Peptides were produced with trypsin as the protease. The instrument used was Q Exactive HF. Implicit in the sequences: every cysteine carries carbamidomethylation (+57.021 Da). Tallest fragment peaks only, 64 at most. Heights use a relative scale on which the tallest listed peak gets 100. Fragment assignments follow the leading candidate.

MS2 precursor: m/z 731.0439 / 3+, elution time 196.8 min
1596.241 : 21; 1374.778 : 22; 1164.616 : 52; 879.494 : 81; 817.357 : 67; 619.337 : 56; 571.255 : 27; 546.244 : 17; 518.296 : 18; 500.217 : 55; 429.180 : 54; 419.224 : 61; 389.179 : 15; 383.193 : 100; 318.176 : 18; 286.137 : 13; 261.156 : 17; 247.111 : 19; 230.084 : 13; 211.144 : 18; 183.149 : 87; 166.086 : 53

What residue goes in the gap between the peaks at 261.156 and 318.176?
That is a gap of 57.020, so it matches glycine (G) (residue mass 57.021).

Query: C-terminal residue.
Residue: lysine (K).

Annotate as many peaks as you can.
int. PLGD	383.193
int. PL-CO	183.149
y8	879.494
b8	817.357
y4	419.224
y6	619.337
int. PMAEA	500.217
int. PMAE	429.180
y11	1164.616
int. PMAEAA	571.255
y13	1374.778
b2	247.111
y5	518.296
int. PL	211.144
y3	318.176
b5	546.244
y2	261.156

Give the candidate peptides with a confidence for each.
VM[+15.9949]PMAEAAPLGDLFITVTGNK 98%

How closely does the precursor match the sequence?
The theoretical m/z is 731.0428, which gives an error of +1.6 ppm.

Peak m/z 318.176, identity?
Ion y3 is the peak at m/z 318.176: the last 3 residues (GNK), charge 1+.

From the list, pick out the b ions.
b2, b5 and b8.

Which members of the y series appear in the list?
y2, y3, y4, y5, y6, y8, y11 and y13.